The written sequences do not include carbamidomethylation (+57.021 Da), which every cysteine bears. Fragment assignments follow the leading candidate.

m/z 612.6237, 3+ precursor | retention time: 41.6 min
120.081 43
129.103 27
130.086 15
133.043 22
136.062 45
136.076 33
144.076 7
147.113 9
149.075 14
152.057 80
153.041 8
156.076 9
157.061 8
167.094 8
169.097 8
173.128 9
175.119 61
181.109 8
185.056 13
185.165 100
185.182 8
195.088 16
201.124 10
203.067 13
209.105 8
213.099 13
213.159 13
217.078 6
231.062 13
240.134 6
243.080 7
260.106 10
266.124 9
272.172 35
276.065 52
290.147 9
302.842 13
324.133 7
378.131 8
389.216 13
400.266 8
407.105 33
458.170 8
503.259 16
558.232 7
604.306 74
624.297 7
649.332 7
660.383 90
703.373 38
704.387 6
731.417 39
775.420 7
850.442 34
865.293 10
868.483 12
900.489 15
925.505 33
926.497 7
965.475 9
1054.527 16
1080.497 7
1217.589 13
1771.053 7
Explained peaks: [(175.119, "y1"), (272.172, "y2"), (400.266, "y3"), (660.383, "y5"), (731.417, "y6"), (868.483, "y7"), (925.505, "y8"), (1054.527, "y9"), (1217.589, "y10"), (213.159, "b2"), (185.165, "a2"), (266.124, "GHA internal"), (389.216, "PYK internal"), (407.105, "CDM internal"), (133.043, "imm C(cam)"), (136.076, "imm Y")]
Likeliest peptide: VICDMYEGHAPYKPR, very strong, 99%
Mods: only the fixed ones; Formula: C81H122N22O23S2; Explained intensity: 41%; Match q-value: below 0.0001; Taxon: Proteus mirabilis; Neutral mass: 1834.849 Da; Residues whose order the peaks leave open: V1-I2, C3-M5, P11-Y12

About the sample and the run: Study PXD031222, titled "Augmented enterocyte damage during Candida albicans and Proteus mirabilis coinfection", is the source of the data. The study's record names Candida albicans and Proteus mirabilis HI4320. Experimental condition: strain: HI4320; medium: KBM cell culture medium; treatment: none (unconditioned medium); time: 5 h. Proteins were digested with trypsin. Spectrometer: Q Exactive HF.